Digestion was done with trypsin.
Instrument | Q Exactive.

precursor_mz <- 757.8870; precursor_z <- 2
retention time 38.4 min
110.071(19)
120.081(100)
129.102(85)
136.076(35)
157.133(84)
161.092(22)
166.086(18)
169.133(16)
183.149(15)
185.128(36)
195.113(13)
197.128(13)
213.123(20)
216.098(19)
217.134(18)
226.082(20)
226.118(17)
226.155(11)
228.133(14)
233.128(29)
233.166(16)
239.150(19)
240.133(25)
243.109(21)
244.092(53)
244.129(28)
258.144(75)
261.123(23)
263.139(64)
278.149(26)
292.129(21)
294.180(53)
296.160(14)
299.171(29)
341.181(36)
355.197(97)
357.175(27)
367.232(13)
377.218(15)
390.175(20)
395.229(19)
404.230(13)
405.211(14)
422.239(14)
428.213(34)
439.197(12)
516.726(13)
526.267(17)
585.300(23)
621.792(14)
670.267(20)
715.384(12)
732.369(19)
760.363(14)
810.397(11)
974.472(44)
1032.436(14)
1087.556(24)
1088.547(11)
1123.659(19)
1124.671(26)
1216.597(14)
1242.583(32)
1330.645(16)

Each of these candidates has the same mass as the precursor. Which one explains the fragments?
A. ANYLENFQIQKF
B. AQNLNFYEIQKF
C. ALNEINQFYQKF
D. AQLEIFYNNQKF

C, ALNEINQFYQKF.

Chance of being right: 99%
What each peak is: 166.086 y1; 294.180 y2; 422.239 y3; 585.300 y4; 732.369 y5; 974.472 y7; 1087.556 y8; 1216.597 y9; 1330.645 y10; 185.128 b2; 299.171 b3; 428.213 b4; 404.230 y3-18; 405.211 y3-17; 157.133 a2; 357.175 int LNE; 390.175 int NQF; 439.197 int QFY; 120.081 Imm-F; 136.076 Imm-Y